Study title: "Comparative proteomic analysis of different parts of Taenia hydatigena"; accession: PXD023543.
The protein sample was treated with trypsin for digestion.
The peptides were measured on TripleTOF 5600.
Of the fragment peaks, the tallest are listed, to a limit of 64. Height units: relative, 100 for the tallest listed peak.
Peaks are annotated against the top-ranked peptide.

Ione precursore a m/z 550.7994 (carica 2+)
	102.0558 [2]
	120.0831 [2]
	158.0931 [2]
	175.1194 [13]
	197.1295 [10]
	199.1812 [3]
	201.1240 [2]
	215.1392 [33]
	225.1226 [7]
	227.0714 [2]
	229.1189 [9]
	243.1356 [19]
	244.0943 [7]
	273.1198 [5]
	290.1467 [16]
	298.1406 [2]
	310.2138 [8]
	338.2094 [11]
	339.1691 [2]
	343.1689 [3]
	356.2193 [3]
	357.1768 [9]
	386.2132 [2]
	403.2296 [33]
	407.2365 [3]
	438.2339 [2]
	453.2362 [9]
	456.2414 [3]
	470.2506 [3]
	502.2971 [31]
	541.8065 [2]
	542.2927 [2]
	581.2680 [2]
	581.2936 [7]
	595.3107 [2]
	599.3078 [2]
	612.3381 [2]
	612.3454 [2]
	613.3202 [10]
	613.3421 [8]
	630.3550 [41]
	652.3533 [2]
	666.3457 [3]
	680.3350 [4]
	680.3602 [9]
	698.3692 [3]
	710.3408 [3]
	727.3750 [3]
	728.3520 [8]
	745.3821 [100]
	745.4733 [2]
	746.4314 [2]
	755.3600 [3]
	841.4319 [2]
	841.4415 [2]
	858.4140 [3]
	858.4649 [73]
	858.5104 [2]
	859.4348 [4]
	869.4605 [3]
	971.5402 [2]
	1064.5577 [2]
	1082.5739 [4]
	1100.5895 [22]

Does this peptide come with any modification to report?
Nope.

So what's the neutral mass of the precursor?
Mass (neutral) 1099.584 Da, computed as (m/z − 1.00728) × 2.

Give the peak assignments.
175.1194 y1, 290.1467 y2, 403.2296 y3, 502.2971 y4, 630.3550 y5, 745.3821 y6, 858.4649 y7, 971.5402 y8, 243.1356 b2, 356.2193 b3, 599.3078 b5, 698.3692 b6, 158.0931 y1-NH3, 273.1198 y2-NH3, 612.3454 y5-H2O, 613.3202 y5-NH3, 727.3750 y6-H2O, 728.3520 y6-NH3, 841.4415 y7-NH3, 225.1226 b2-H2O, 338.2094 b3-H2O, 453.2362 b4-H2O, 581.2936 b5-H2O, 680.3602 b6-H2O, 102.0558 a1, 215.1392 a2, 542.2927 parent-NH3 2+, 1100.5895 parent, 201.1240 int(ID-CO), 229.1189 int(ID), 244.0943 int(DQ), 357.1768 int(IDQ), 456.2414 int(IDQV)

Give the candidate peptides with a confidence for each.
ELIDQVLDR
Assignment confidence: 99%

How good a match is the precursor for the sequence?
With a calculated m/z of 550.8009, the error comes to -2.8 ppm.

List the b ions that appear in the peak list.
b2, b3, b5 and b6.

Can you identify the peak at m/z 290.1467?
m/z 290.1467 is assigned as y2, that is, the last 2 residues (DR), charge 1+.